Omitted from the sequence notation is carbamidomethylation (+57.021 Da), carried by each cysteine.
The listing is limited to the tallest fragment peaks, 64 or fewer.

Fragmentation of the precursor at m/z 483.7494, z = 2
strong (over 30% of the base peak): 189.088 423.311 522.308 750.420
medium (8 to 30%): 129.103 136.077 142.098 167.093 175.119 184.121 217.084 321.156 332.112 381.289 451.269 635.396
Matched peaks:
| m/z | ion |
|---|---|
| 175.119 | y1 |
| 451.269 | y3 |
| 522.308 | y4 |
| 635.396 | y5 |
| 750.420 | y6 |
| 217.084 | b2 |
| 332.112 | b3 |
| 321.156 | y2-NH3 |
| 189.088 | a2 |
| 136.077 | Imm-Y |
Matches:
- SEDLALYR (confidence 99%)
Chemical formula: C42H67N11O15 | Calculated mass: 965.4818 Da | Precursor error: +2.5 ppm | Explained intensity: 55%

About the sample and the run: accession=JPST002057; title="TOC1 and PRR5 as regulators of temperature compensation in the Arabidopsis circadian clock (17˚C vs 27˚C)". Species of origin: Arabidopsis thaliana. Enzyme: trypsin. MS/MS on Orbitrap Exploris 480, fragmentation by HCD.